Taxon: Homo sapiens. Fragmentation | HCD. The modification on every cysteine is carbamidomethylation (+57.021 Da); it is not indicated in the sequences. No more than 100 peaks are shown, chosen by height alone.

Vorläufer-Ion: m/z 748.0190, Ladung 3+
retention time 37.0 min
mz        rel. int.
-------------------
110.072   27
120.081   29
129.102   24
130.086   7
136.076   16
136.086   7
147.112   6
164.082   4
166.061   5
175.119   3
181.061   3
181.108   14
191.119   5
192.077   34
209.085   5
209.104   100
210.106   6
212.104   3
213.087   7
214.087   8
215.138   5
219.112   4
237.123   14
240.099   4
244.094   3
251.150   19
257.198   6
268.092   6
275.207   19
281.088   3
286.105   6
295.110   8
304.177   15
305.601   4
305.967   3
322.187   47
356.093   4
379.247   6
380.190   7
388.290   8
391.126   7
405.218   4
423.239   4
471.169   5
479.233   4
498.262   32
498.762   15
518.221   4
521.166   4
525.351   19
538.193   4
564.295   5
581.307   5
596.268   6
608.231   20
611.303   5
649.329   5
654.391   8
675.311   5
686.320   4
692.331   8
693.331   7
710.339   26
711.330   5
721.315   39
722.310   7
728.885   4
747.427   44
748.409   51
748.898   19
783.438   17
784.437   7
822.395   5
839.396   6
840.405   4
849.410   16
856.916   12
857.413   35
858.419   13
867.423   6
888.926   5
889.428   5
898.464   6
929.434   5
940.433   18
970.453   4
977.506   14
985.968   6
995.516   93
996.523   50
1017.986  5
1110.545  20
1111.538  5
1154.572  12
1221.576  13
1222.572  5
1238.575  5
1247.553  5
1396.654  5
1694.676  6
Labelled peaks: 110.072 [imm. H], 120.081 [imm. F], 129.102 [y1-H2O], 130.086 [y1-NH3], 147.112 [y1], 181.108 [a2], 209.104 [b2], 210.106 [b2+i], 213.087 [internal DP], 215.138 [internal LT], 244.094 [internal QD], 251.150 [internal HL], 257.198 [y2-H2O], 275.207 [y2], 295.110 [internal FM[Oxidation]], 304.177 [b3-H2O], 322.187 [b3], 379.247 [internal HLK], 380.190 [internal EHL], 388.290 [y3], 391.126 [internal M[Oxidation]QD], 405.218 [b4-H2O], 423.239 [b4], 471.169 [internal PDEE], 498.262 [y8^2], 498.762 [y8^2+i], 525.351 [y4], 581.307 [b6], 608.231 [internal PDEEH], 611.303 [y10-NH3^2], 654.391 [y5], 692.331 [b7-H2O], 693.331 [b7-H2O+i], 710.339 [b7], 721.315 [b13-H2O^2], 783.438 [y6], 784.437 [y6+i], 839.396 [b8-H2O], 840.405 [b8-H2O+i], 857.413 [b8], 858.419 [b8+i], 898.464 [y7], 977.506 [y8-H2O], 995.516 [y8], 996.523 [y8+i], 1110.545 [y9], 1221.576 [y10-NH3], 1222.572 [y10-NH3+i], 1247.553 [b11]
Likeliest peptide: AHLTGTEFM[Oxidation]QDPDEEHLKK [0.99]
Formula: C96H148N26O34S | Mass error: -0.9 ppm | Cleavages seen: 15 of 18 | Neutral mass: 2241.035 Da